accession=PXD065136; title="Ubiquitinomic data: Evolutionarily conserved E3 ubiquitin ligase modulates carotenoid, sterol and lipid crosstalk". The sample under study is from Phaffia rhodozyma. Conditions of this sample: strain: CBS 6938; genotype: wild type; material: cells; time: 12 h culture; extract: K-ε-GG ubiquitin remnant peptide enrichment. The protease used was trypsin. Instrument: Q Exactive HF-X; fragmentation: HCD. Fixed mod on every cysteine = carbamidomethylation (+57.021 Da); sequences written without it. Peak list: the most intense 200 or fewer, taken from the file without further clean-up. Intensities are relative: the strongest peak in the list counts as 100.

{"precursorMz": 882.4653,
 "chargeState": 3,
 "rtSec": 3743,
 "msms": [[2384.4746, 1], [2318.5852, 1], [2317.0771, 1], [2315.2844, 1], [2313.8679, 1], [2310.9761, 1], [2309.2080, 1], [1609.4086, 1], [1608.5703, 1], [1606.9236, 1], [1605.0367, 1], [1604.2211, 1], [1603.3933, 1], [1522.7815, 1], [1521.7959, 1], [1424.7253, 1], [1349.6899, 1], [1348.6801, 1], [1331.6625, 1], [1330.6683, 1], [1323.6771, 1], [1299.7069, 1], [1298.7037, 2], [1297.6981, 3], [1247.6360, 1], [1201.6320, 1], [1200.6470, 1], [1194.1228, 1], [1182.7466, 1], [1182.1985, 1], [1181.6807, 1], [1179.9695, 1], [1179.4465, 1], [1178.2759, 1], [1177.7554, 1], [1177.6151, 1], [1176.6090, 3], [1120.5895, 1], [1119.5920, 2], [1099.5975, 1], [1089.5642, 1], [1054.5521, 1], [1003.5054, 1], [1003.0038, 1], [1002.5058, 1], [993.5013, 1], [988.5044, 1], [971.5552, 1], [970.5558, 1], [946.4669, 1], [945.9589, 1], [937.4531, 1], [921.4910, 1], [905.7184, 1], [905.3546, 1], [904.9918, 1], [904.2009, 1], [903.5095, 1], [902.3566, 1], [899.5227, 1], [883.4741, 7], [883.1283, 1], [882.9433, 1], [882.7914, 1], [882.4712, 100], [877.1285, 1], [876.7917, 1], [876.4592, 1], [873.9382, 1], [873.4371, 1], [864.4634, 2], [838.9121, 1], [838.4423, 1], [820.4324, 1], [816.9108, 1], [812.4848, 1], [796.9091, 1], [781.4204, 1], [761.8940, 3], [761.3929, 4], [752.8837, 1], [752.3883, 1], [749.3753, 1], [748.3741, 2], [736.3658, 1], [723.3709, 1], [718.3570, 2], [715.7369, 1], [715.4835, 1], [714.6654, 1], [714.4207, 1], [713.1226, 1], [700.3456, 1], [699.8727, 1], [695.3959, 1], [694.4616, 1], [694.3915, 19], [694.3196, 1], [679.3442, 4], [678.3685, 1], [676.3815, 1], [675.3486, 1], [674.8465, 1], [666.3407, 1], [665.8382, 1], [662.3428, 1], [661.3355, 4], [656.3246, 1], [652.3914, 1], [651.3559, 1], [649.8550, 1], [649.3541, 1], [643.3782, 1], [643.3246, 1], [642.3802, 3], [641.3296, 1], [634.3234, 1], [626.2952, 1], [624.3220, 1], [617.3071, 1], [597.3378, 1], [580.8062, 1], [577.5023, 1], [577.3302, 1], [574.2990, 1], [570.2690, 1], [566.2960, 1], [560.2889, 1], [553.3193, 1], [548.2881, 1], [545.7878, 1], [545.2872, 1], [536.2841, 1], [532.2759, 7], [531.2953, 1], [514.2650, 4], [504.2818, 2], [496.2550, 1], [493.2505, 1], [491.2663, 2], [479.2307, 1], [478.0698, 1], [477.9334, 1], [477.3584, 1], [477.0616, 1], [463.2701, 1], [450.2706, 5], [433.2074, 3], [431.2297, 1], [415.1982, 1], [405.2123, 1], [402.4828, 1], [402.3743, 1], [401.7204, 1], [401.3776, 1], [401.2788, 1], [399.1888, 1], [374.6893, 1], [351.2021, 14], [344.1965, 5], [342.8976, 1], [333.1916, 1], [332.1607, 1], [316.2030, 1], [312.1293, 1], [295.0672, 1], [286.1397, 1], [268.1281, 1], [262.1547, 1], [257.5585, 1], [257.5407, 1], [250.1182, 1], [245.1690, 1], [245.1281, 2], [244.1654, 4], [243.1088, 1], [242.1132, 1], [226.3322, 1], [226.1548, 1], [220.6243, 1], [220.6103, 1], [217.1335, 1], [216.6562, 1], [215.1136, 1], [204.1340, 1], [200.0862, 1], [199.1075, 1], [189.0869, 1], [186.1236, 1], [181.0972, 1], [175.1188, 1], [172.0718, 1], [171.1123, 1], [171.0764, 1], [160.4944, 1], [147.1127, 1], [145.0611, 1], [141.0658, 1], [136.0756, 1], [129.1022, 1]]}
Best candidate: TSAPSHSKPSGPLTPTEASGIPTSIPK - highly likely
Chemical formula: C115H189N31O40 | Monoisotopic mass: 2644.3708 Da | Mass error: +1.2 ppm | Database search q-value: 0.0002 | Source protein: non-specific serine/threonine protein kinase (A0A0F7SGY1) | Location: 401-427 | Neutral mass: 2644.374 Da
Marked peaks: 129.1022 = y(1)-H2O, 147.1127 = y(1), 171.0764 = b(2)-H2O, 189.0869 = b(2), 226.1548 = y(2)-H2O, 242.1132 = b(3)-H2O, 244.1654 = y(2), 245.1690 = y(2) iso1, 624.3220 = b(13)++, 642.3802 = y(6), 643.3782 = y(6) iso1, 649.3541 = y(13)++, 649.8550 = y(13)++ iso1, 665.8382 = b(14)-H2O++, 666.3407 = b(14)-H2O++ iso1, 674.8465 = b(14)++, 675.3486 = b(14)++ iso1, 699.8727 = y(14)++, 723.3709 = b(15)++, 812.4848 = y(8), 873.9382 = b(18)++, 876.4592 = precursor-H2O+++, 876.7917 = precursor-NH3+++, 877.1285 = precursor-NH3+++ iso1, 899.5227 = y(9), 937.4531 = b(20)-NH3++, 945.9589 = b(20)++, 946.4669 = b(20)++ iso1, 970.5558 = y(10), 971.5552 = y(10) iso1, 993.5013 = b(21)-H2O++, 1002.5058 = b(21)++, 1003.0038 = b(21)++ iso1, 1003.5054 = b(21)++ iso2, 1099.5975 = y(11), 1200.6470 = y(12), 1247.6360 = b(13), 1297.6981 = y(13), 1298.7037 = y(13) iso1, 1299.7069 = y(13) iso2, 1330.6683 = b(14)-H2O, 1331.6625 = b(14)-H2O iso1, 1348.6801 = b(14), 1349.6899 = b(14) iso1